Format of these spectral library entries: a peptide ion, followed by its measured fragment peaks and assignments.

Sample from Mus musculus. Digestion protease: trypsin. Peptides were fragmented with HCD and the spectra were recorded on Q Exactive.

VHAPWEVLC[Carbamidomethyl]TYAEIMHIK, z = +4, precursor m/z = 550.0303
159.092 [322] = imm. W
171.077 [119]
185.165 [90]
189.069 [111]
200.139 [102]
223.156 [100]
232.624 [169]
234.090 [129] = int C[Carbamidomethyl]T-CO
237.135 [376] = b2
246.127 [103] = int LC[Carbamidomethyl]-CO
260.198 [121] = y2
262.085 [144] = int C[Carbamidomethyl]T
274.123 [127] = int LC[Carbamidomethyl]
282.159 [258]
282.657 [115]
308.172 [794] = b3
316.131 [90] = int WE
334.151 [305]
375.170 [95] = int LC[Carbamidomethyl]T
382.191 [144] = int IMH
397.256 [384] = y3
407.139 [170]
413.183 [343] = int PWE
512.254 [132] = int PWEV
528.297 [498] = y4
582.270 [115]
591.292 [390]
633.306 [285] = y10^2+
641.382 [388] = y5
689.845 [94] = y11^2+
720.348 [985] = b6
770.422 [428] = y6
801.421 [117]
819.413 [455] = b7
841.454 [999] = y7
858.410 [112]
1004.522 [615] = y8
1105.569 [412] = y9
1107.564 [113]
2220.574 [119]
Probability: 99%

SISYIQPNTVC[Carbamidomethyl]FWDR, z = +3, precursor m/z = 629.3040
131.119 [39]
133.043 [36] = imm. C(cam)
136.076 [279] = imm. Y
147.112 [50]
159.092 [56] = imm. W
173.128 [999] = a2
175.119 [210] = y1
181.466 [39]
184.109 [45] = int PN-CO
201.123 [337] = b2
212.103 [49] = int PN
219.057 [58]
223.108 [288] = int SY-CO
235.143 [71]
242.150 [133] = int IQ
251.103 [263] = int SY
313.151 [105] = int PNT
364.189 [74] = int ISY
368.058 [61]
433.208 [108] = b4-H2O
476.226 [97] = y3
501.178 [101]
516.214 [73]
530.590 [66]
597.774 [75] = y9^2+
607.515 [57]
623.294 [224] = y4
783.322 [650] = y5
882.396 [301] = y6
983.441 [134] = y7
994.517 [114]
1128.614 [67]
1177.532 [113]
1194.547 [341] = y9
1196.531 [96]
Probability: 99%

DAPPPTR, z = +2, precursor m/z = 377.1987
60.045 [65]
70.066 [999] = imm. P
72.081 [161]
74.061 [206] = imm. T
84.045 [107]
84.081 [211]
86.097 [317]
101.071 [70]
104.053 [101]
110.072 [231]
120.081 [219]
126.055 [84]
129.103 [231]
130.087 [106]
136.076 [70]
141.066 [89]
143.118 [49]
145.061 [51]
146.081 [59]
147.113 [199]
159.077 [425] = a2
169.134 [57]
173.128 [73]
175.119 [228] = y1
187.072 [146] = b2
187.144 [51]
217.137 [136]
234.145 [55]
235.640 [320] = y4^2+
245.132 [67]
264.101 [60]
284.166 [832] = y5^2+
302.084 [49]
305.181 [62]
319.111 [87]
373.220 [150] = y3
436.200 [58]
470.272 [413] = y4
567.238 [51]
567.325 [207] = y5
Probability: 90%